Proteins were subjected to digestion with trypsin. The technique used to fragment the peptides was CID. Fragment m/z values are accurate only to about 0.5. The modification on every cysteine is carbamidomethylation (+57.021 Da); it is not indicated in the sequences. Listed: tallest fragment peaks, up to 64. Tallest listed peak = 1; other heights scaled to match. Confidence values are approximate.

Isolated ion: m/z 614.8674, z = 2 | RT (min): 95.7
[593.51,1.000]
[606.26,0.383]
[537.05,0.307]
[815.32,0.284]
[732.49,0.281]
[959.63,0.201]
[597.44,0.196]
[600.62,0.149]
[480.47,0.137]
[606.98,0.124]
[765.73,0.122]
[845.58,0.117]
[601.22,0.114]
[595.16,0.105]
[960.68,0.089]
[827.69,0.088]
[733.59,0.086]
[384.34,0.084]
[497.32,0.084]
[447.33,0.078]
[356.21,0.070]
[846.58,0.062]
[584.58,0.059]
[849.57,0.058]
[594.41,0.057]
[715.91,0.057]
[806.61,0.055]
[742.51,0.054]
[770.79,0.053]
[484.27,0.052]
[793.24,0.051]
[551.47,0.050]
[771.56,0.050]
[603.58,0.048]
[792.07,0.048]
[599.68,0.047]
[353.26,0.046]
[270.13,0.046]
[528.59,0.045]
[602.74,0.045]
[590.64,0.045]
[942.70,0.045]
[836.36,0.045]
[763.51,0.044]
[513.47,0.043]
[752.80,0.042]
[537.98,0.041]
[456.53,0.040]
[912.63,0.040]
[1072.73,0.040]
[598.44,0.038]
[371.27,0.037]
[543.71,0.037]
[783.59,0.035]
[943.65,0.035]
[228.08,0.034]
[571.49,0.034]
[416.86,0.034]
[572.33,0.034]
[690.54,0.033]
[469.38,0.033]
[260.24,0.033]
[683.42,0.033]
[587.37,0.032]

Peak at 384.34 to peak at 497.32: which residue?
A residue mass of 113.08, that of leucine or isoleucine (L/I), matches the observed gap of 112.98.

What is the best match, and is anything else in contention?
(carb)-LINIDAVTAKK 0.85

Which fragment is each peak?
{"606.26": "precursor-H2O^2", "537.05": "y10^2", "732.49": "y7", "959.63": "y9", "480.47": "y9^2 or b4-NH3", "845.58": "y8", "960.68": "y9 M+1", "733.59": "y7 M+1", "384.34": "b3", "497.32": "b4", "447.33": "y4", "356.21": "a3", "846.58": "y8 M+1", "1072.73": "y10", "469.38": "a4", "683.42": "b6"}

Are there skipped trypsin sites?
Number missed: 1, directly after K10.

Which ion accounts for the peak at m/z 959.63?
The peak at m/z 959.63 is assigned to y9, which represents the last 9 residues (NIDAVTAKK), charge 1+.